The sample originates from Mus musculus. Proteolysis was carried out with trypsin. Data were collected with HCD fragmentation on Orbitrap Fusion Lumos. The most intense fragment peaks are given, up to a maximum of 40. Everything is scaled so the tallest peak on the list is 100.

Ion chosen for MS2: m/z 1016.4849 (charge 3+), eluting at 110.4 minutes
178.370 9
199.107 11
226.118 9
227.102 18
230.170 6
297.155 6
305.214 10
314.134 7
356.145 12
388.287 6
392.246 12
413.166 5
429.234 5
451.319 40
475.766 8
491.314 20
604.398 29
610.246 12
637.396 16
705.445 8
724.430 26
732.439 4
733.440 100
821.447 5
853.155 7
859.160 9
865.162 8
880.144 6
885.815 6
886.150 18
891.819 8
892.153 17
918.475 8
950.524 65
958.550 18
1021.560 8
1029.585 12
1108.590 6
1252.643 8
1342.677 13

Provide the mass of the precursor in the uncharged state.
Take the m/z, subtract 1.00728, multiply what remains by 3, and you get 3046.433 Da.

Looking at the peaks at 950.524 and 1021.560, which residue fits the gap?
Peak-to-peak difference 71.036; matches alanine (A), residue mass 71.037.

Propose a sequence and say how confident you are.
- (tmtpro)-SVLEPQAES(ph)DPEEGSSAPESWK(tmtpro)	very high, 98%

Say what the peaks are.
733.44: b4, 950.52: y5, 451.32: y1, 604.40: b3, 724.43: y3, 491.31: b2, 227.10: internal-EP, 958.55: b6, 637.40: y2, 1342.68: b10-H3PO4, 356.15: internal-PEE, 392.25: b1, 1029.59: b7, 199.11: internal-EP-CO, 305.21: whole tag, 226.12: internal-PQ, 1021.56: y6, 1252.64: y9, 475.77: y5²⁺, 705.45: a4, 314.13: internal-PES, 1108.59: y7, 297.16: internal-PQA, 413.17: internal-PEEG

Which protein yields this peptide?
Centrosomal AT-AC splicing factor (Cenatac, Q4VA36), residues 168 to 189.

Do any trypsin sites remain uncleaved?
No missed sites.

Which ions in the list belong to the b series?
b1, b2, b3, b4, b6 and b7.

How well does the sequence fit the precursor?
From the calculated m/z, 1016.4841, an error of +0.8 ppm follows.